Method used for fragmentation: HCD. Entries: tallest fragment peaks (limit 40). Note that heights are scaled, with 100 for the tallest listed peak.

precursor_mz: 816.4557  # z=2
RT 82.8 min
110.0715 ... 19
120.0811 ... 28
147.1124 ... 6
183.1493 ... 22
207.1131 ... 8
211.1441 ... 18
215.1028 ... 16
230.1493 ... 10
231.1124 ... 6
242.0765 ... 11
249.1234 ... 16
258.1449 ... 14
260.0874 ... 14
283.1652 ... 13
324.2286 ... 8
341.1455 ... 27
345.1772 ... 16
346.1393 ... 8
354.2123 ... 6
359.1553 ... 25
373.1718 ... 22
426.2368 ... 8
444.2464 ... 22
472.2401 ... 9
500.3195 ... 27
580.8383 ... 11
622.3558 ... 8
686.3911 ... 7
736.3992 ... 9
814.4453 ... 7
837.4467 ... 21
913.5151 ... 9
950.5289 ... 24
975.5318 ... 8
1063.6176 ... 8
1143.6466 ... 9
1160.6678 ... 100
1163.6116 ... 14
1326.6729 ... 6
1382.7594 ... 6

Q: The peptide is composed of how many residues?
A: Number of residues: 15.

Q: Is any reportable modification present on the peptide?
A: No modification to report.

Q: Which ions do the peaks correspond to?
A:
- y1 +K, 147.1124
- y5, 622.3558
- y6 +N, 736.3992
- y7 +T, 837.4467
- y8 +L, 950.5289
- y9 +L, 1063.6176
- y10 +P, 1160.6678
- y10^2, 580.8383
- b2 +VD, 215.1028
- b4 +SG, 359.1553
- b5 +I, 472.2401
- y2-H2O, 230.1493
- y10-NH3, 1143.6466
- b4-H2O, 341.1455
- a5, 444.2464
- int. IP-CO, 183.1493
- int. IP, 211.1441
- int. DSG-H2O, 242.0765
- int. SGI, 258.1449
- int. DSG, 260.0874
- int. IPL, 324.2286
- int. DSGI, 373.1718
- int. PLLTNF, 686.3911
- immonium F, 120.0811

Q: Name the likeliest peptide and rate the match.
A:
  VDSGIPLLTNFQVTK, very strong

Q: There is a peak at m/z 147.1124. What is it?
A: m/z: 147.1124 | Ion: y1 | Description: the last residue (K), charge 1+

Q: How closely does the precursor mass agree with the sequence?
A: Computed m/z 816.4538, giving +2.3 ppm error.

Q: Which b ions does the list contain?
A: b2, b4 and b5.

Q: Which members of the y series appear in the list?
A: y1, y5, y6, y7, y8, y9 and y10.